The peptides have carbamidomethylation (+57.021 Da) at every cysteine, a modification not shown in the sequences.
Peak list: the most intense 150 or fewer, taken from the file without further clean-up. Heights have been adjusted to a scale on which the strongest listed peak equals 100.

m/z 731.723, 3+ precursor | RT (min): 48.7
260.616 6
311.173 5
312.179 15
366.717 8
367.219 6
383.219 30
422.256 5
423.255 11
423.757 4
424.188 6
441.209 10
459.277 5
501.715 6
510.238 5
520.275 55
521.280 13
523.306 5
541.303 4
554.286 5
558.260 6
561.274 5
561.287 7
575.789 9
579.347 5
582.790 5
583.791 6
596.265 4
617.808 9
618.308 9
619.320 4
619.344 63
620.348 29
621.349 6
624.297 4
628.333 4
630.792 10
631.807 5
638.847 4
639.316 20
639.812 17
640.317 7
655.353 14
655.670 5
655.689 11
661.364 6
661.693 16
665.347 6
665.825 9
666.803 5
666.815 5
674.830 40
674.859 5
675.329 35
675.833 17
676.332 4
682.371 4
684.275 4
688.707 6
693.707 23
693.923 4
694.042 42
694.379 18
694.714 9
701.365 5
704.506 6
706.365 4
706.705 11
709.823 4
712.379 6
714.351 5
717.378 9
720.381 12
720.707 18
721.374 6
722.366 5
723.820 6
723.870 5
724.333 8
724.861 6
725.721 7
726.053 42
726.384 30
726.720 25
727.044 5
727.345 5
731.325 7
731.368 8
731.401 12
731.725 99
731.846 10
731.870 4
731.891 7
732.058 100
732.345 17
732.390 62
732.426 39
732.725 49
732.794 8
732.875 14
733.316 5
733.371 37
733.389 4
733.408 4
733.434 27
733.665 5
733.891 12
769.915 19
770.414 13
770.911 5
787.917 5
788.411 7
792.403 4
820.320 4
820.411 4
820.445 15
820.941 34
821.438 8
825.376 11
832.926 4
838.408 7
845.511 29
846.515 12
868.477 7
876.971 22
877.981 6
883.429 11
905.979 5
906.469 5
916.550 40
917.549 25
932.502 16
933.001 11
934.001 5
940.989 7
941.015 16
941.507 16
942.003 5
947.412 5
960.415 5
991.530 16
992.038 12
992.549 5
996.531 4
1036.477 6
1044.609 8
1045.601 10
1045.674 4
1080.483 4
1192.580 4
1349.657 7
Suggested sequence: NPTQLTHEDLQALLVHAHR [secure]
Modifications: none; Theoretical neutral mass: 2192.1450 Da; Matched intensity: 53%; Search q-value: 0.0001; Precursor neutral mass: 2192.147 Da
Peak assignments: y2 (312.18); y6^2 (366.72); y6^2 M+1 (367.22); y3 (383.22); y7^2 (423.26); y7^2 M+1 (423.76); b4-17 (424.19); b4 (441.21); y4 (520.28); y4 M+1 (521.28); internal PTQLT (541.30); b5 (554.29); y10^2 (579.35); y5 (619.34); y5 M+1 (620.35); y5 M+2 (621.35); b11-17^2 (630.79); b11^2 (639.32); b11^2 M+1 (639.81); b11^2 M+2 (640.32); b6 (655.35); y17^3 (661.36); b12-18^2 (665.83); b12^2 (674.83); b12^2 M+1 (675.33); b12^2 M+2 (675.83); b12^2 M+3 (676.33); y18^3 (693.71); y18^3 M+1 (694.04); y18^3 M+2 (694.38); y18^3 M+3 (694.71); b13-18^2 (722.37); parent-18^3 (725.72); parent-17^3 (726.05); parent-17^3 M+1 (726.38); parent-17^3 M+2 (726.72); parent^3 (731.73); y13^2 (769.92); y13^2 M+1 (770.41); y13^2 M+2 (770.91); b14^2 (787.92); b7 (792.40); y14^2 (820.45); y7 (845.51); y7 M+1 (846.52); y15-17^2 (868.48); y15^2 (876.97); b16^2 (905.98); y8 (916.55); y8 M+1 (917.55); b17-18^2 (932.50); b17-18^2 M+1 (933.00); y16^2 (941.02); y17^2 (991.53); y17^2 M+1 (992.04); b9 (1036.48); y9 (1044.61)

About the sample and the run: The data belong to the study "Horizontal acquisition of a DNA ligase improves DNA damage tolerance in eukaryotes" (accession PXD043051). Organism: Adineta vaga. The sample: material: whole animal soluble protein extract. Digestion protease: trypsin. The mass spectrometer used for acquisition was timsTOF Pro.